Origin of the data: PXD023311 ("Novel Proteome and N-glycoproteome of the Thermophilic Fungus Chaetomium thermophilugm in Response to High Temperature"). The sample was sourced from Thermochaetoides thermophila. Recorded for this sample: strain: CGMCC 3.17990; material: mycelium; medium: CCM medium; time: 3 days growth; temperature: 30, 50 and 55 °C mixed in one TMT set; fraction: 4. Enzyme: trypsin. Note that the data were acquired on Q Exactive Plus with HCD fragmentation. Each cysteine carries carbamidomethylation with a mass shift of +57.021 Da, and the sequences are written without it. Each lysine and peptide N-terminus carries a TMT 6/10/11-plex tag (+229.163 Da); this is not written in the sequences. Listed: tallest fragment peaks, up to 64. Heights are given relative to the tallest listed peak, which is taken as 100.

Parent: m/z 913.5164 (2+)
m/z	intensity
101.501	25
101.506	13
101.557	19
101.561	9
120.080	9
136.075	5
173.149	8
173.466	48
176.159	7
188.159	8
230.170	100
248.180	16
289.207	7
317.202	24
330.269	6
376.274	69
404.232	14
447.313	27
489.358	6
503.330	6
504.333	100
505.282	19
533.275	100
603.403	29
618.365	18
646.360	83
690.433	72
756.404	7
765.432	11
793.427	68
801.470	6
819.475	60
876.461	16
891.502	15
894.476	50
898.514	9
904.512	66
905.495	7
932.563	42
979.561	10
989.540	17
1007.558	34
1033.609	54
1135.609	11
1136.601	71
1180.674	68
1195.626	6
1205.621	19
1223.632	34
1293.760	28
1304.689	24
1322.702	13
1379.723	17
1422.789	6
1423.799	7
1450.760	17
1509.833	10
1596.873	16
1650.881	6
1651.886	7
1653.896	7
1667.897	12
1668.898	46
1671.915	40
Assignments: y1 (376.274) | y2 (447.313) | y3 (504.333) | y4 (603.403) | y5 (690.433) | y6 (819.475) | y7 (932.563) | y8 (1033.609) | y9 (1180.674) | y10 (1293.760) | y11 (1422.789) | y12 (1509.833) | b1 (317.202) | b2 (404.232) | b3 (533.275) | b4 (646.360) | b5 (793.427) | b6 (894.476) | b7 (1007.558) | b8 (1136.601) | b9 (1223.632) | b10 (1322.702) | b11 (1379.723) | b12 (1450.760) | y6-H2O (801.470) | b6-H2O (876.461) | b7-H2O (989.540) | b9-H2O (1205.621) | b10-H2O (1304.689) | a1 (289.207) | a3 (505.282) | a4 (618.365) | a5 (765.432) | a7 (979.561) | precursor-H2O++ (904.512) | imm F (120.080) | whole tag (230.170) | y11 13C (1423.799)
Plausible peptides:
1. SSEIFTLESVGAK (very strong)
PTMs: only the fixed ones; Calculated mass: 1825.0239 Da; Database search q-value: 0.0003; Taxon: Chaetomium thermophilum; Stretches of unproven order: none